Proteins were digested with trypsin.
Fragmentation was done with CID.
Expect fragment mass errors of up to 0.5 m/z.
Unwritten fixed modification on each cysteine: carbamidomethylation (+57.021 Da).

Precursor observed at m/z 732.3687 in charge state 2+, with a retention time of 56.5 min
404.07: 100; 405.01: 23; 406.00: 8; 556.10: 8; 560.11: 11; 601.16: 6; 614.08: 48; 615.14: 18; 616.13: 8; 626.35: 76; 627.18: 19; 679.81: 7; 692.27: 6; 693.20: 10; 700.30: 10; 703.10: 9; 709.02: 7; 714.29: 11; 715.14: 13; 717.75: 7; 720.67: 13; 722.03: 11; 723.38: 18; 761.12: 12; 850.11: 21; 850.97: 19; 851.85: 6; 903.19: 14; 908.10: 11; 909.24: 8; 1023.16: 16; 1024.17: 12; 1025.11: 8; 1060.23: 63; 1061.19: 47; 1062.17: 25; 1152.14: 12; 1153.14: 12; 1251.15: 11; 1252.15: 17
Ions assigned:
404.07: y3 +PCK
614.08: y5 +PL
761.12: y6 +M(+15.99)
908.10: y7 +F
1023.16: y8 +D
1152.14: y9 +E
626.35: y10^2 +V
556.10: b5
703.10: b6 +F
850.11: b7 +M(+15.99)
1060.23: b9 +PL
723.38: p-H2O^2
405.01: y3 M+1
615.14: y5 M+1
909.24: y7 M+1
1024.17: y8 M+1
1061.19: b9 M+1
Call: LVVEDFM(+15.99)PLPCK - 0.99
PTMs: oxidation on M7
Calculated monoisotopic mass: 1462.7200 Da
Bond coverage: 7 of 11
Neutral mass: 1462.723 Da
Order not shown by the fragments: L1-V2, P8-L9, P10-K12